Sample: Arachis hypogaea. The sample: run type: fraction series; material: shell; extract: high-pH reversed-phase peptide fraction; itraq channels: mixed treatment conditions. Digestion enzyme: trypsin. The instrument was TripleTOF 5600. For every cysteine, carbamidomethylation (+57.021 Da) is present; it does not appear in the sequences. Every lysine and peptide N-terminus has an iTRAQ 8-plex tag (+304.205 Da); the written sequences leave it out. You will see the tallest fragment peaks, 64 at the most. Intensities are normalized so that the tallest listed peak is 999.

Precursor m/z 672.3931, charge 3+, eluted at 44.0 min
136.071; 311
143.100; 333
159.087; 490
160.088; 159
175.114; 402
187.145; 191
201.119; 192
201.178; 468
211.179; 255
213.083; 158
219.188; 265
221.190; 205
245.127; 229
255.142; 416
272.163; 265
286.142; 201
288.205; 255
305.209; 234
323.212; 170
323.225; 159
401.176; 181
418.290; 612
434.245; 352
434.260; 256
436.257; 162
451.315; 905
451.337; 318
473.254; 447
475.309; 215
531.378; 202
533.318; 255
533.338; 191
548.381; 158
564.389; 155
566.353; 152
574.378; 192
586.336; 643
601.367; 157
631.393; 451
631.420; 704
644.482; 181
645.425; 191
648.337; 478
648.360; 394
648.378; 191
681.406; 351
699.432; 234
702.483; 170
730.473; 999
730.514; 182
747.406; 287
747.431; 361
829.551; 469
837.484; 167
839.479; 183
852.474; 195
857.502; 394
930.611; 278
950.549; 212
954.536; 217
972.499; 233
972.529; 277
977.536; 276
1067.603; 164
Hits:
#1 IGVGVVTLDGTILSNPR 99%
Modifications: only the fixed ones
Chemical formula: C82[13C]7H155N24[15N]O27
Calculated mass: 2014.1729 Da
Share of listed intensity explained: 34%
Bonds covered: 10 of 16
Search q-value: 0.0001
Protein: N(6)-L-threonylcarbamoyladenine synthase (Ahy_A03g014793, A0A445DYR2)
Position in protein: 13-29
Taxon: Arachis hypogaea
Stretches of unproven order: D9-I12, S14-R17
Fragment annotation:
136.071; 311 "?"
143.100; 333 "?"
159.087; 490 "?"
160.088; 159 "?"
175.114; 402 "?"
187.145; 191 "?"
201.119; 192 "?"
201.178; 468 "?"
211.179; 255 "?"
213.083; 158 "?"
219.188; 265 "?"
221.190; 205 "?"
245.127; 229 "?"
255.142; 416 "y2-NH3"
272.163; 265 "internal-GTI"
286.142; 201 "internal-LDG"
288.205; 255 "?"
305.209; 234 "?"
323.212; 170 "?"
323.225; 159 "?"
401.176; 181 "?"
418.290; 612 "b1"
434.245; 352 "?"
434.260; 256 "?"
436.257; 162 "?"
451.315; 905 "?"
451.337; 318 "?"
473.254; 447 "y4"
475.309; 215 "b2"
531.378; 202 "?"
533.318; 255 "?"
533.338; 191 "?"
548.381; 158 "?"
564.389; 155 "?"
566.353; 152 "?"
574.378; 192 "b3"
586.336; 643 "y5"
601.367; 157 "?"
631.393; 451 "?"
631.420; 704 "b4"
644.482; 181 "?"
645.425; 191 "?"
648.337; 478 "?"
648.360; 394 "?"
648.378; 191 "?"
681.406; 351 "y6-H2O"
699.432; 234 "?"
702.483; 170 "a5"
730.473; 999 "b5"
730.514; 182 "?"
747.406; 287 "?"
747.431; 361 "?"
829.551; 469 "b6"
837.484; 167 "?"
839.479; 183 "y8-H2O"
852.474; 195 "?"
857.502; 394 "?"
930.611; 278 "b7"
950.549; 212 "?"
954.536; 217 "?"
972.499; 233 "y9"
972.529; 277 "?"
977.536; 276 "?"
1067.603; 164 "y10-H2O"